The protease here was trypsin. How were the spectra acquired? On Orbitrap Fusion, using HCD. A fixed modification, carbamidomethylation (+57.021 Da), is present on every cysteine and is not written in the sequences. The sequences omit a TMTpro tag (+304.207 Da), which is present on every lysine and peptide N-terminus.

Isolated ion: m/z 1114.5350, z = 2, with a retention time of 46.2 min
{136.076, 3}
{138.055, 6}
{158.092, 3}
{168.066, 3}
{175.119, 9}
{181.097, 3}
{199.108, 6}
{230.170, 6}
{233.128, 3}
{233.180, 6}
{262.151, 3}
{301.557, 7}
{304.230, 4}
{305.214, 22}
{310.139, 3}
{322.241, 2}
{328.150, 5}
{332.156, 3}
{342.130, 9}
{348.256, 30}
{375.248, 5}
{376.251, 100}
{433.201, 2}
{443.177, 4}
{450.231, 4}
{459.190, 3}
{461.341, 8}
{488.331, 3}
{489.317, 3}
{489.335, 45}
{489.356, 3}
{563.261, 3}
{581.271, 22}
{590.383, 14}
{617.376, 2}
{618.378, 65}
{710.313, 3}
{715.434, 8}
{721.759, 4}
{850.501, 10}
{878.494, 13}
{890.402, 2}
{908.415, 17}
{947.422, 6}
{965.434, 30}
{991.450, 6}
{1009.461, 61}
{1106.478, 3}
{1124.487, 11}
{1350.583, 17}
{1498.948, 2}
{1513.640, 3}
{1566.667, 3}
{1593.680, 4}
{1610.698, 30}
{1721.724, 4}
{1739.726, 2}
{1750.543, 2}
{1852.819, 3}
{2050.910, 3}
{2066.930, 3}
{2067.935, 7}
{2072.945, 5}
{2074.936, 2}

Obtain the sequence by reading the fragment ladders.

Converting the precursor at m/z 1114.5350 (2+) to neutral mass gives 2227.055 Da.

y series, reading in from the C-terminus, initial value water plus a proton (19.018):
y1 175.119: +156.101 = R
y2 262.151: +87.032 = S
y4 450.231: +188.080 = a gap that could be G + M, or S + T
y5 581.271: +131.040 = M
y6 710.313: +129.042 = E
y8 908.415: +198.102 = a gap that could be P + T
y9 1009.461: +101.046 = T
y10 1124.487: +115.026 = D
y12 1350.583: +226.096 = a gap that could be E + P
y13 1513.640: +163.057 = Y
y14 1610.698: +97.058 = P
y15 1739.726: +129.028 = E
y16 1852.819: +113.093 = L/I
Gap from the last y ion to MH+: 375.24 = A with the terminal +304.21

b ladder, read from the N-terminal end, beginning with a proton (1.007):
b1 376.251: +375.244 = A with the terminal +304.21
b2 489.335: +113.084 = L/I
b3 618.378: +129.043 = E
b4 715.434: +97.056 = P
b5 878.494: +163.060 = Y

What the steps support is ALEPY<gap 226.096>DT<gap 198.102>EM<gap 188.080>SR; they leave the rest open. Any L could be I.

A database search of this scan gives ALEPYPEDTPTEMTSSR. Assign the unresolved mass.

226.096 = PE (calculated 226.095)
198.102 = PT (calculated 198.100)
188.080 = TS (calculated 188.080)
Total: 2227.064 Da calculated, 2227.055 Da from the precursor.

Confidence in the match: 0.99
Ion assignments: 136.076 = Imm-Y | 158.092 = y(1)-NH3 | 175.119 = y(1) | 181.097 = internal TP-H2O | 199.108 = internal TP | 262.151 = y(2) | 305.214 = tag ion | 310.139 = internal PTE-H2O | 328.150 = internal PTE | 332.156 = y(3)-NH3 | 342.130 = internal PED | 348.256 = a(1) | 376.251 = b(1) | 433.201 = y(4)-NH3 | 443.177 = internal PEDT | 450.231 = y(4) | 459.190 = internal PTEM | 461.341 = a(2) | 489.335 = b(2) | 563.261 = y(5)-H2O | 581.271 = y(5) | 590.383 = a(3) | 618.378 = b(3) | 710.313 = y(6) | 715.434 = b(4) | 850.501 = a(5) | 878.494 = b(5) | 890.402 = y(8)-H2O | 908.415 = y(8) | 991.450 = y(9)-H2O | 1009.461 = y(9) | 1106.478 = y(10)-H2O | 1124.487 = y(10) | 1350.583 = y(12) | 1513.640 = y(13) | 1593.680 = y(14)-NH3 | 1610.698 = y(14) | 1721.724 = y(15)-H2O | 1739.726 = y(15) | 1852.819 = y(16)